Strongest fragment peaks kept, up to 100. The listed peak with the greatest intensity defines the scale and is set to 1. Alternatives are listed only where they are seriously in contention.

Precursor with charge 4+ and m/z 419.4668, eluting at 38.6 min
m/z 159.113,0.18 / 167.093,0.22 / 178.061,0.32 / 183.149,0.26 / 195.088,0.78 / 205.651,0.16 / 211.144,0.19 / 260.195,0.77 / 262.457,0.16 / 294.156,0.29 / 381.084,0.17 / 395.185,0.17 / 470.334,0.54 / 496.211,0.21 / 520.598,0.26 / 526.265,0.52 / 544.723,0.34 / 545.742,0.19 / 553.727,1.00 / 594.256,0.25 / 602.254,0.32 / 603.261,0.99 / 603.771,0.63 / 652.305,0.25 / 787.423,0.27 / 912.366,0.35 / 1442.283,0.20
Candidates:
1) VGHETINHSDDPILK [highly likely]
Chemical formula: C72H115N21O25 | Calculated mass: 1673.8373 Da | Precursor error: +0.5 ppm | Matched intensity: 33% | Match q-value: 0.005 | Neutral mass: 1673.838 Da | Stretches of unproven order: V1-H3, E4-H8, S9-D10, P12-I13, L14-K15
Fragment ions:
260.195 → y2
470.334 → y4
787.423 → y7
294.156 → b3
545.742 → b10^2
603.261 → b11^2
594.256 → b11-H2O^2

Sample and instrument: Organisms in this study: Ramazzottius varieornatus and Hypsibius exemplaris. Conditions of this sample: material: storage cells; treatment: starved 48 h. The digest was prepared with trypsin. The instrument in this experiment was Orbitrap Exploris 480; ions were fragmented by HCD.